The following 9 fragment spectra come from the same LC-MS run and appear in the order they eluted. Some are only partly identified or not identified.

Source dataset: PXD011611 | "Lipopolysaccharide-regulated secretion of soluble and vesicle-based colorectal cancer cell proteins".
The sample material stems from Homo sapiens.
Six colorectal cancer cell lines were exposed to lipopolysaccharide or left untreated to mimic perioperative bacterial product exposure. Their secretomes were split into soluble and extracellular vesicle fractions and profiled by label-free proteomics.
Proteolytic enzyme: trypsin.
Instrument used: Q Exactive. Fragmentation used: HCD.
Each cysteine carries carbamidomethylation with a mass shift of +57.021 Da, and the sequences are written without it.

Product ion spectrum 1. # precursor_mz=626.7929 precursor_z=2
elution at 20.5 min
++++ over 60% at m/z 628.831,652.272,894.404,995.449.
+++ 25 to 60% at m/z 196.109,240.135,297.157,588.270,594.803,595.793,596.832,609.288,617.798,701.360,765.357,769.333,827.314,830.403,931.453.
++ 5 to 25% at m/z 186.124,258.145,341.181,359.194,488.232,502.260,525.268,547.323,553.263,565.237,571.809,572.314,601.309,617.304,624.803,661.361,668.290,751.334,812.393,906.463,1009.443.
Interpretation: [Formyl]-TKTEISEM[Oxidation]NR
Certainty: low
Alternative assignments: TK[Formyl]TEISEM[Oxidation]NR [very low]; T[Formyl]KTEISEM[Oxidation]NR [very low]
Same sequence; the site is what is uncertain.
Peak labels (best match):
565.237,y4
652.272,y5
765.357,y6
894.404,y7
995.449,y8
258.145,b2
359.194,b3
488.232,b4
601.309,b5
588.270,y5-64
701.360,y6-64
830.403,y7-64
931.453,y8-64
553.263,y9-18(2+)
240.135,b2-18
341.181,b3-18
617.798,precursor-18(2+)

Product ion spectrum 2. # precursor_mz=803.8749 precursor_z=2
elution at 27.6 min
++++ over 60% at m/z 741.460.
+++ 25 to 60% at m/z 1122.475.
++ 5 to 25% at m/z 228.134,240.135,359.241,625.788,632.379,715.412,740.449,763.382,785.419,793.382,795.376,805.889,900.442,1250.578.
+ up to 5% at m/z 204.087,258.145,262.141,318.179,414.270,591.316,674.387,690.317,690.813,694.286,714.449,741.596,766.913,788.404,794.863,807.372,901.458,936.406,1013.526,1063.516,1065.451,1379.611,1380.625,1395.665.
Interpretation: GAVEKGEELSCEE[Methyl]R
Certainty: moderate
Alternative assignments: GAVEKGEELSCE[Methyl]ER [very low]
Same sequence; the site is what is uncertain.
Peak labels (best match):
318.179,y2
694.286,y5
807.372,y6
936.406,y7
1065.451,y8
1122.475,y9
1250.578,y10
625.788,y10(2+)
1379.611,y11
690.317,y11(2+)
228.134,b3
794.863,precursor-18(2+)
1380.625,y11 iso1

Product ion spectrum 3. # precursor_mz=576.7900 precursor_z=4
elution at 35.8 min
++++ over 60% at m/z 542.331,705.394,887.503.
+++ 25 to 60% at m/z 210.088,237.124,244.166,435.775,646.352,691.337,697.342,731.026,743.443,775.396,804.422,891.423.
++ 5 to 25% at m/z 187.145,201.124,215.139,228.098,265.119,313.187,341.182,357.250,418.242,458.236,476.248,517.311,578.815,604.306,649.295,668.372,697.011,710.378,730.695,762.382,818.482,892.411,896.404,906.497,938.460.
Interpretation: LTGIKHELQ[Deamidated]ANCYEEVKDR
Certainty: very low
Alternative assignments: LTGIKHELQANCYEEVKDR as its M+1 isotope [very low]; LTGIKHELQAN[Deamidated]CYEEVKDR [very low]
Peak labels (best match):
418.242,y3
517.311,y4
646.352,y5
775.396,y6
938.460,y7
896.404,y14(2+)
697.342,y17(3+)
731.026,y18(3+)
215.139,b2
187.145,a2
244.166,a3

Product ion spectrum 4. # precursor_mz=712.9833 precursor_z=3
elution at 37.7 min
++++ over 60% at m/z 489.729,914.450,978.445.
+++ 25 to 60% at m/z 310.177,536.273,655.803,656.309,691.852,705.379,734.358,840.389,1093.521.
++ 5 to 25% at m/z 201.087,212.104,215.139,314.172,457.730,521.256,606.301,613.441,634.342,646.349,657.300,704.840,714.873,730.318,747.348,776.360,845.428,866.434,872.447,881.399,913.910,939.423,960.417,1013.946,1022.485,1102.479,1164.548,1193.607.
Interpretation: FTTGDAGASSTYPM[Oxidation]QCSALR
Certainty: low
Peak labels:
606.301,y5
734.358,y6
881.399,y7
978.445,y8
489.729,y8(2+)
914.450,y8-64
457.730,y8-64(2+)

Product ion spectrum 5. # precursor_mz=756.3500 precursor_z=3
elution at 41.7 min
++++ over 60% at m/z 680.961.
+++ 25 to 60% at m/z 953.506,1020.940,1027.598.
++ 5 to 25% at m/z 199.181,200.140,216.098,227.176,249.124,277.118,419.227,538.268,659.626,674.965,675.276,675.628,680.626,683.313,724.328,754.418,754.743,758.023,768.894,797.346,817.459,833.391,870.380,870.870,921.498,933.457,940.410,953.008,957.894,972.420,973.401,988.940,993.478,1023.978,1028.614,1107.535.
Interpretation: IIPGFM[Oxidation]CQGGDFTRHN[Deamidated]GTGGK
Certainty: moderate
Peak labels:
419.227,y5
538.268,y10(2+)
870.380,y16(2+)
972.420,y18(2+)
1020.940,y19(2+)
680.961,y19(3+)
227.176,b2
940.410,y18-64(2+)
988.940,y19-64(2+)
199.181,a2

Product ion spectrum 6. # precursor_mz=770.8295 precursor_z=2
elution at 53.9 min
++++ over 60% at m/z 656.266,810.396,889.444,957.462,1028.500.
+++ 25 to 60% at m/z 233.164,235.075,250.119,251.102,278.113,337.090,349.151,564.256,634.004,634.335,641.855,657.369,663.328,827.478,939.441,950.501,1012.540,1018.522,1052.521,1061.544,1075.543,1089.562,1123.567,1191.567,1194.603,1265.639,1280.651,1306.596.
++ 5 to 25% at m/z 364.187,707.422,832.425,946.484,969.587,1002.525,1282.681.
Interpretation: M[Oxidation]SS[Formyl]YAFFVQTCR
Certainty: high
Formula: C67H97N17O21S2
Theoretical neutral mass: 1539.6486 Da
Peak labels:
564.256,y4
663.328,y5
810.396,y6
957.462,y7
1028.500,y8
1191.567,y9
1306.596,y10
235.075,b2

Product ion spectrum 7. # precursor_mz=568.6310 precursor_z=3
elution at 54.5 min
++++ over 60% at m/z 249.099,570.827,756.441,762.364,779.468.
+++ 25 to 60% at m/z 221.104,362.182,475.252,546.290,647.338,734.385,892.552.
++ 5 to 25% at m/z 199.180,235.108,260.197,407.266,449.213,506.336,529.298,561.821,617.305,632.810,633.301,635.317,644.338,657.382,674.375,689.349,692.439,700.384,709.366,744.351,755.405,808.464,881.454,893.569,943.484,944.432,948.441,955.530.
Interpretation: GPIKFNVWDTAGQE[Methyl]K
Certainty: low
Peak labels:
475.252,y4
546.290,y5
647.338,y6
762.364,y7
948.441,y8
756.441,b7
744.351,y7-18
635.317,b12-17(2+)

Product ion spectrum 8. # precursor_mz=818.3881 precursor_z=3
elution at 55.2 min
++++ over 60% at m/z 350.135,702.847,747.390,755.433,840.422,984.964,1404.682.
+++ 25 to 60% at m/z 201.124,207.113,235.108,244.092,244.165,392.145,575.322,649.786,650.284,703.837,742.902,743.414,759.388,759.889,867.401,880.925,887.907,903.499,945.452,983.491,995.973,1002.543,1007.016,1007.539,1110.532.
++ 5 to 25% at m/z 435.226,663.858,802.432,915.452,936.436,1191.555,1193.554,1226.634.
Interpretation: YADLTEDQLPSCES[Formyl]LKDTIAR
Certainty: very low
Alternative assignments: YADLTEDQLPS[Formyl]CESLKDTIAR [very low]
Same sequence; the site is what is uncertain.
Peak labels (best match):
575.322,y5
1404.682,y12
702.847,y12(2+)
759.388,y13(2+)
880.925,y15(2+)
945.452,y16(2+)
995.973,y17(2+)
235.108,b2
350.135,b3
936.436,y16-18(2+)
207.113,a2
759.889,y13(2+) iso1

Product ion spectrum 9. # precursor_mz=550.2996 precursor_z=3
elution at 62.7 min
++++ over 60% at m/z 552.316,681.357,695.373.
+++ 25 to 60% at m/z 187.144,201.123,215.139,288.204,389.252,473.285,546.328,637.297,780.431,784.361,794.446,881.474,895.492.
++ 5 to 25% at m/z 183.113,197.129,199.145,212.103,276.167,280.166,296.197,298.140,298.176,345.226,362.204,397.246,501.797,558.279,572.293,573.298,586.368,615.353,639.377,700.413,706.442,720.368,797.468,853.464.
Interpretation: LTVE[Methyl]DPVTVEYITR
Certainty: low
Alternative assignments: LTVEDPVTVE[Methyl]YITR [very low]; LTVED[Methyl]PVTVEYITR [very low]
Same sequence; the site is what is uncertain.
Peak labels (best match):
276.167,y2
389.252,y3
552.316,y4
681.357,y5
780.431,y6
881.474,y7
215.139,b2
572.293,b5
197.129,b2-18
296.197,b3-18
187.144,a2
280.166,int PVT-18
298.176,int PVT
397.246,int PVTV